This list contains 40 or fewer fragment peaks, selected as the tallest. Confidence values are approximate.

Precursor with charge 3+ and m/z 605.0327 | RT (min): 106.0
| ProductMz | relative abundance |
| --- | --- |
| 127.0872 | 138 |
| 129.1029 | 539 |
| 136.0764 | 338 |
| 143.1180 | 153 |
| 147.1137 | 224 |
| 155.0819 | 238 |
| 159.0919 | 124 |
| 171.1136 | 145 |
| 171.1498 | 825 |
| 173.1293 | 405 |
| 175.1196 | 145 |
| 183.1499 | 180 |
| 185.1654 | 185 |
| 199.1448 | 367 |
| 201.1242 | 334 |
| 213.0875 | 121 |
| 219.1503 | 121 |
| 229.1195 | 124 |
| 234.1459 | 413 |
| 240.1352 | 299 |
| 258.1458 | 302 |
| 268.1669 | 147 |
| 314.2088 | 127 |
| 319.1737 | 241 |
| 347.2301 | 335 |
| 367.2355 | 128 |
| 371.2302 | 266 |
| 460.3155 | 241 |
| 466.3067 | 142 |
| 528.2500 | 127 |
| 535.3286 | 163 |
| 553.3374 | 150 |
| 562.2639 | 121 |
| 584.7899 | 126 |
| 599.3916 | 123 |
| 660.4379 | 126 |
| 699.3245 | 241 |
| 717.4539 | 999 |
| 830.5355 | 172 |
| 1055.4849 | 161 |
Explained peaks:
147.1137  y1
234.1459  y2
347.2301  y3
460.3155  y4
660.4379  y6
717.4539  y7
830.5355  y8
199.1448  b2
466.3067  b5
553.3374  b6
129.1029  y1-H2O
535.3286  b6-H2O
171.1498  a2
127.0872  GP-CO internal
143.1180  IG-CO internal
155.0819  GP internal
171.1136  IG internal
173.1293  LS-CO internal
201.1242  LS internal
240.1352  SIG-H2O internal
258.1458  SIG internal
268.1669  GPL internal
314.2088  LSI internal
367.2355  VGPL internal
371.2302  IGSL internal
Interpretation: VVGPLSIETSIGSLLLSK - 0.99
Precursor mass error: +8.5 ppm | Bonds covered: 10 of 17 | Observed mass: 1812.076 Da | Stretches of unproven order: G3-L5, I7-S10, S13-L14

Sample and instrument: The study covers Candidatus Kuenenia stuttgartensis and Candidatus Brocadia sapporoensis. Recorded for this sample: material: enrichment culture biomass. The peptides result from digestion with trypsin. Setup: Q Exactive, HCD.